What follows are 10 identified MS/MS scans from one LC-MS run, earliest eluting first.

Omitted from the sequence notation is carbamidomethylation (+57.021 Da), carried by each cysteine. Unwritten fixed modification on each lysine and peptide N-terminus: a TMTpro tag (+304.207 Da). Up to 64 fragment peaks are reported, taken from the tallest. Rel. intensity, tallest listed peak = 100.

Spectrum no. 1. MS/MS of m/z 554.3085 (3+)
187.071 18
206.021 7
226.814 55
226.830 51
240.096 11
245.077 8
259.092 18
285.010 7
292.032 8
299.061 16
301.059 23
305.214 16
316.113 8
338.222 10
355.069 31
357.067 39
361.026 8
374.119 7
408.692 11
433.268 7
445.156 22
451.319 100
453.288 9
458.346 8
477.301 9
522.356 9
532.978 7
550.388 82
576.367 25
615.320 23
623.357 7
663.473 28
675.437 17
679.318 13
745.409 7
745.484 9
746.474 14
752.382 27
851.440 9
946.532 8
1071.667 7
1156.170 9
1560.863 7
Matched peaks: {"679.318": "y6", "408.692": "y7^2", "477.301": "b2", "576.367": "b3", "675.437": "b4", "746.474": "b5", "615.320": "y6-CH4SO", "752.382": "y7-CH4SO", "532.978": "p-CH4SO^3", "305.214": "intact tag"}
Best candidate: ATVVAVHSVNM[+15.9949]GR 90%
PTMs: oxidation on M11; Error: -0.9 ppm; Intensity explained: 20%; Cleavages seen: 6 of 12

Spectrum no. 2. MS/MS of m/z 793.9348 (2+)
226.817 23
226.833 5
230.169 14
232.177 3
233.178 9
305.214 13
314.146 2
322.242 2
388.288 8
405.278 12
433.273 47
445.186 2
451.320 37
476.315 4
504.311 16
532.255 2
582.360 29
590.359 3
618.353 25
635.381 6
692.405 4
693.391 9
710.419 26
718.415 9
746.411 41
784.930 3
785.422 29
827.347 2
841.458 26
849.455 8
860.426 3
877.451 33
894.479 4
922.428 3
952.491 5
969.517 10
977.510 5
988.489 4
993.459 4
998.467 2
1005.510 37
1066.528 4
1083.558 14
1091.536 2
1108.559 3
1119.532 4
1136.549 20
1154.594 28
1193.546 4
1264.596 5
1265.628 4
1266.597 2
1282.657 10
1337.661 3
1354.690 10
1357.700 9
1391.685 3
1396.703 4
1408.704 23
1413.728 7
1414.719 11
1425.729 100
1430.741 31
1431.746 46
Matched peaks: {"451.320": "y1", "582.360": "y2", "710.419": "y3", "841.458": "y4", "969.517": "y5", "1083.558": "y6", "1154.594": "y7", "433.273": "b1", "504.311": "b2", "618.353": "b3", "746.411": "b4", "877.451": "b5", "1005.510": "b6", "1136.549": "b7", "692.405": "y3-H2O", "693.391": "y3-NH3", "952.491": "y5-NH3", "1066.528": "y6-NH3", "860.426": "b5-NH3", "988.489": "b6-NH3", "1119.532": "b7-NH3", "405.278": "a1", "476.315": "a2", "590.359": "a3", "718.415": "a4", "849.455": "a5", "977.510": "a6", "1108.559": "a7", "784.930": "p-H2O^2", "785.422": "p-NH3^2", "314.146": "int(ANQ)", "445.186": "int(ANQM)", "305.214": "intact tag"}
Best candidate: QANQMQMK 99%
PTMs: only the fixed ones; Error: -1.0 ppm; Intensity explained: 59%; Cleavages seen: 7 of 7

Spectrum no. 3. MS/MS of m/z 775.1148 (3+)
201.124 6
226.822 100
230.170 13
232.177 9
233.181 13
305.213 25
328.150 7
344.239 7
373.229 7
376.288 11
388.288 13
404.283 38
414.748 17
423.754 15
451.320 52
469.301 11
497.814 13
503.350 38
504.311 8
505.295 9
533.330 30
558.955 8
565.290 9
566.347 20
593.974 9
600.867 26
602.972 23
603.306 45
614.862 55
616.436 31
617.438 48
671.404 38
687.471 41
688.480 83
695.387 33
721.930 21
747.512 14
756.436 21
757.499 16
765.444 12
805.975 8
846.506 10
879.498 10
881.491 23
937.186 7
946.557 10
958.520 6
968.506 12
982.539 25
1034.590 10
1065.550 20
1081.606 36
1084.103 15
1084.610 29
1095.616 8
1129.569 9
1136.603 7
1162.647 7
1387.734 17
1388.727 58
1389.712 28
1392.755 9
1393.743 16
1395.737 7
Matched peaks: {"451.320": "y1", "566.347": "y2", "695.387": "y3", "881.491": "y5", "982.539": "y6", "1095.616": "y7", "469.301": "b3^2", "497.814": "b4^2", "533.330": "b5^2", "614.862": "b6^2", "671.404": "b7^2", "721.930": "b8^2", "765.444": "b9^2", "879.498": "b11^2", "756.436": "b9-H2O^2", "805.975": "b10-H2O^2", "305.213": "intact tag"}
Best candidate: KAEGAYLTSVEDK 99%
PTMs: only the fixed ones; Error: -1.2 ppm; Intensity explained: 29%; Cleavages seen: 10 of 12

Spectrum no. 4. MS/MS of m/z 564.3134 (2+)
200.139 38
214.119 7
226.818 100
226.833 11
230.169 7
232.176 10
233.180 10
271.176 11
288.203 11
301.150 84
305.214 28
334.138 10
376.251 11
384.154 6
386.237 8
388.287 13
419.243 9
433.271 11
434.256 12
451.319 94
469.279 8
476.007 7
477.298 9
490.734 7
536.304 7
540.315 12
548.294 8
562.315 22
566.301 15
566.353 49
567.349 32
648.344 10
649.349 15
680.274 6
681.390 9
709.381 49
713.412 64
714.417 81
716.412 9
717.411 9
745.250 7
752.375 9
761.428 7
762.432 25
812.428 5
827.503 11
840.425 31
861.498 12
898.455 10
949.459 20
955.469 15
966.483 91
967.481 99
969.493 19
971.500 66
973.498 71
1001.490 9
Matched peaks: {"288.203": "y2", "419.243": "y3", "752.375": "y6", "376.251": "b1", "433.271": "b2", "562.315": "b3", "709.381": "b4", "840.425": "b5", "271.176": "y2-NH3", "681.390": "a4", "812.428": "a5", "305.214": "intact tag"}
Best candidate: AGEFMIR 90%
PTMs: only the fixed ones; Error: -0.6 ppm; Intensity explained: 14%; Cleavages seen: 5 of 6

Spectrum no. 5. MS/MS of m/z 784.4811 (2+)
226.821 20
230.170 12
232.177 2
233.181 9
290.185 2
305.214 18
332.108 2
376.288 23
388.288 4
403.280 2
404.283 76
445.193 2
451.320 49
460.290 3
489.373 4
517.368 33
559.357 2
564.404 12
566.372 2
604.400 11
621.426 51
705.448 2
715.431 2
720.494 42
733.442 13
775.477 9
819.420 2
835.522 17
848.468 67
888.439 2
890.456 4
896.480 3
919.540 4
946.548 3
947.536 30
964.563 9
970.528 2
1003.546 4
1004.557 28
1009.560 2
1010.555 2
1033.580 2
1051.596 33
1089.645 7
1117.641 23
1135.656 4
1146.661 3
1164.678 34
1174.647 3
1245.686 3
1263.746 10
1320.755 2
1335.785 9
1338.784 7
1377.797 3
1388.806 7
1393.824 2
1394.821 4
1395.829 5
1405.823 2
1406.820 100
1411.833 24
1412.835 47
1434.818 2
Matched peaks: {"451.320": "y1", "564.404": "y2", "621.426": "y3", "720.494": "y4", "835.522": "y5", "964.563": "y6", "1051.596": "y7", "1164.678": "y8", "404.283": "b1", "517.368": "b2", "604.400": "b3", "733.442": "b4", "848.468": "b5", "947.536": "b6", "1004.557": "b7", "1117.641": "b8", "946.548": "y6-H2O", "1033.580": "y7-H2O", "1146.661": "y8-H2O", "715.431": "b4-H2O", "376.288": "a1", "489.373": "a2", "705.448": "a4", "919.540": "a6", "1089.645": "a8", "775.477": "p-H2O^2", "332.108": "int(SED)", "445.193": "int(ISED)", "305.214": "intact tag"}
Best candidate: VISEDVGLK 99%
PTMs: only the fixed ones; Error: -0.1 ppm; Intensity explained: 66%; Cleavages seen: 8 of 8

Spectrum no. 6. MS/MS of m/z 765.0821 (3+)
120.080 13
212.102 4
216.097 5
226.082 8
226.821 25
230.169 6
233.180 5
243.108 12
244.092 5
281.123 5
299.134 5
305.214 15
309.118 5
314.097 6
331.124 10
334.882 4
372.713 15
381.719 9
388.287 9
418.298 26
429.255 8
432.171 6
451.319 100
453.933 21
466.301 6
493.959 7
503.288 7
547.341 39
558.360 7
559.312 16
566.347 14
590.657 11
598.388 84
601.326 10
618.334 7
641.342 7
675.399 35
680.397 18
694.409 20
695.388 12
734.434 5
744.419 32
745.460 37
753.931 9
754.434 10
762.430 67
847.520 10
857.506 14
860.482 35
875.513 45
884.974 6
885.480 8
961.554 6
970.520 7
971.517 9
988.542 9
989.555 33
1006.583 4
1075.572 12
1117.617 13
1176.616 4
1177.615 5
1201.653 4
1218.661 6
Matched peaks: {"451.319": "y1", "598.388": "y2", "745.460": "y3", "860.482": "y4", "988.542": "y5", "1075.572": "y6", "1176.616": "y7", "418.298": "b1", "547.341": "b2", "675.399": "b3", "762.430": "b4", "875.513": "b5", "989.555": "b6", "1117.617": "b7", "1218.661": "b8", "971.517": "y5-NH3", "744.419": "b4-H2O", "857.506": "b5-H2O", "734.434": "a4", "847.520": "a5", "216.097": "int(QS)", "243.108": "int(NQ)", "244.092": "int(QD)", "331.124": "int(SQD)", "432.171": "int(TSQD)", "120.080": "immonium F", "305.214": "intact tag", "1177.615": "y7 M+1"}
Best candidate: LEQSLNQTSQDFFK 99%
PTMs: only the fixed ones; Error: -0.1 ppm; Intensity explained: 67%; Cleavages seen: 13 of 13

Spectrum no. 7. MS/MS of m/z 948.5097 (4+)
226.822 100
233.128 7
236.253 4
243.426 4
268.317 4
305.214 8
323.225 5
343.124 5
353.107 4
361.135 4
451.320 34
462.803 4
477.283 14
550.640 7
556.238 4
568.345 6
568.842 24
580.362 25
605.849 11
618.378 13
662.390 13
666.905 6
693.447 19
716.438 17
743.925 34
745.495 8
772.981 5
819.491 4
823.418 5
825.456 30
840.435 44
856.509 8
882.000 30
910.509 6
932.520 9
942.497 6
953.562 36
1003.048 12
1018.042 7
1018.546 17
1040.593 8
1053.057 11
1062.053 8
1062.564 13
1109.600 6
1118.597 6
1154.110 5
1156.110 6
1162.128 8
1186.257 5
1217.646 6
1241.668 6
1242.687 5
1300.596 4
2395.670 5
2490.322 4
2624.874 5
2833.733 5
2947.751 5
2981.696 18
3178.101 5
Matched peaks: {"451.320": "y1", "580.362": "y2", "693.447": "y3", "856.509": "y4", "953.562": "y5", "477.283": "y5^2", "1040.593": "y6", "1241.668": "y8", "605.849": "b5^2", "662.390": "b6^2", "743.925": "b7^2", "825.456": "b8^2", "882.000": "b9^2", "932.520": "b10^2", "1018.546": "b12^2", "1062.053": "b13^2", "1118.597": "b14^2", "1162.128": "b15^2", "1062.564": "y17-H2O^2", "1053.057": "b13-H2O^2", "1109.600": "b14-H2O^2", "361.135": "int(TGDS)", "305.214": "intact tag"}
Best candidate: ETQKDIYYITGDSLSQVSNSPYLEK 99%
PTMs: only the fixed ones; Error: -1.0 ppm; Intensity explained: 48%; Cleavages seen: 17 of 24

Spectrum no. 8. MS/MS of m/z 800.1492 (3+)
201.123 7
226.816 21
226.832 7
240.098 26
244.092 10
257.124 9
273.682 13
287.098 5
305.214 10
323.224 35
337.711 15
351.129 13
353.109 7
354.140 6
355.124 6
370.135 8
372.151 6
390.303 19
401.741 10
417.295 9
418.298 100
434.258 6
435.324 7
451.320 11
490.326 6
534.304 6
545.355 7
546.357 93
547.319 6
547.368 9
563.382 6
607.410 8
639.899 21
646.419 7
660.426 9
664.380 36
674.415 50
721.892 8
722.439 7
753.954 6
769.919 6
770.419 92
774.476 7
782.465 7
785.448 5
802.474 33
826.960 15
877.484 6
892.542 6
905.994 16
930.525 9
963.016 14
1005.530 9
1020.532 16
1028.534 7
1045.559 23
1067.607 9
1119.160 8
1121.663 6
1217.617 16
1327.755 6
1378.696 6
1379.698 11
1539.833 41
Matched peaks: {"451.320": "y1", "607.410": "y3", "722.439": "y4", "892.542": "y6", "434.258": "b1", "490.326": "b3^2", "639.899": "b6^2", "753.954": "b8^2", "782.465": "b9^2", "305.214": "intact tag"}
Best candidate: EKLLADVEGLDGVK 90%
PTMs: only the fixed ones; Error: -1.8 ppm; Intensity explained: 8%; Cleavages seen: 8 of 13

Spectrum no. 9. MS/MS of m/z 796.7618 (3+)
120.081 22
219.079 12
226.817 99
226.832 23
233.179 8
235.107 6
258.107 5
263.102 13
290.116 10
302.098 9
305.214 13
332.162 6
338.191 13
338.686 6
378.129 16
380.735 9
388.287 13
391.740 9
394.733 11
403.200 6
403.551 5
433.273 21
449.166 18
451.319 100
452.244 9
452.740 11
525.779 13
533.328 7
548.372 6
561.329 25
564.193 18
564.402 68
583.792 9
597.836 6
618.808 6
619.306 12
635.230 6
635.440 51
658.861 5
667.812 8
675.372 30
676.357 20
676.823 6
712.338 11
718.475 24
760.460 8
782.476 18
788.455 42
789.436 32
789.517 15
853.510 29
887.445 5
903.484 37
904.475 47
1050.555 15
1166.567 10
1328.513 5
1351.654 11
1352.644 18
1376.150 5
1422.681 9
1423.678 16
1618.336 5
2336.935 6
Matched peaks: {"451.319": "y1", "564.402": "y2", "635.440": "y3", "782.476": "y4", "391.740": "y4^2", "853.510": "y5", "433.273": "b1", "561.329": "b2", "675.372": "b3", "788.455": "b4", "903.484": "b5", "1050.555": "b6", "1351.654": "b9", "1422.681": "b10", "718.475": "y4-CH4SO", "789.517": "y5-CH4SO", "760.460": "a4", "219.079": "int(AM[+15.9949])", "235.107": "int(DF-CO)", "258.107": "int(ADA)", "263.102": "int(DF)", "290.116": "int(AM[+15.9949]A)", "302.098": "int(DAD)", "332.162": "int(LAM[+15.9949])", "378.129": "int(DFD)", "403.200": "int(ALAM[+15.9949])", "449.166": "int(DFDA)", "120.081": "immonium F", "305.214": "intact tag"}
Best candidate: QQNIDFDADALAM[+15.9949]ALK 99%
PTMs: oxidation on M13; Error: -0.7 ppm; Intensity explained: 57%; Cleavages seen: 13 of 15

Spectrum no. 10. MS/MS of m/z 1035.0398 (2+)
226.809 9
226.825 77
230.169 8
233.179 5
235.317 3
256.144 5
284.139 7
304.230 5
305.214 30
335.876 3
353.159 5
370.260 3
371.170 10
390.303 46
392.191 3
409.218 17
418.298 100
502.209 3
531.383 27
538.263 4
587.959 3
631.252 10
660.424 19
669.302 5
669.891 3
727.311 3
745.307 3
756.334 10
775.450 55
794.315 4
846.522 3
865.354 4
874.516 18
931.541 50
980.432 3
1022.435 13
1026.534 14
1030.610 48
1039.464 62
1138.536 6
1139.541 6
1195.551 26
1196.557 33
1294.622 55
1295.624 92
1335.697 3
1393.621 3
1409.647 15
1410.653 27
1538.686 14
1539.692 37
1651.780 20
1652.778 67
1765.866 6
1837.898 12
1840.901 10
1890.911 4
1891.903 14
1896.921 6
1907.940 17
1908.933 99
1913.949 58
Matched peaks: {"409.218": "y3", "538.263": "y4", "669.302": "y5", "756.334": "y6", "1039.464": "y8", "1138.536": "y9", "1195.551": "y10", "1294.622": "y11", "1409.647": "y12", "1538.686": "y13", "1651.780": "y14", "418.298": "b1", "531.383": "b2", "660.424": "b3", "775.450": "b4", "874.516": "b5", "931.541": "b6", "1030.610": "b7", "392.191": "y3-NH3", "1022.435": "y8-NH3", "390.303": "a1", "846.522": "a5", "1026.534": "p-NH3^2", "256.144": "int(PW-CO)", "284.139": "int(PW)", "353.159": "int(PWS-H2O)", "371.170": "int(PWS)", "502.209": "int(PWSM)", "631.252": "int(PWSME)", "794.315": "int(PWSMEY)", "305.214": "intact tag", "1139.541": "y9 M+1", "1196.557": "y10 M+1"}
Best candidate: IIEDVGVPWSMEYAR 99%
PTMs: only the fixed ones; Error: +1.3 ppm; Intensity explained: 56%; Cleavages seen: 11 of 14

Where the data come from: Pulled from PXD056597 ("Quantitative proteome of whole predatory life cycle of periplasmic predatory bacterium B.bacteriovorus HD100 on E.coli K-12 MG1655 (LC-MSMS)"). The sample material stems from Bdellovibrio bacteriovorus HD100. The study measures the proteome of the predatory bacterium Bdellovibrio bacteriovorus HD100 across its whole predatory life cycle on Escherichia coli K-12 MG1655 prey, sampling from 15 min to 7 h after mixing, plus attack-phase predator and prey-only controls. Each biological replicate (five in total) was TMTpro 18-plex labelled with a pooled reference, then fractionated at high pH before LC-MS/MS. Sample details: strain: HD100 and K-12 MG1655; material: cell pellet; genotype: wild type; medium: Ca/HEPES buffer. The peptides result from digestion with trypsin. Instrument for these spectra: Orbitrap Fusion Lumos.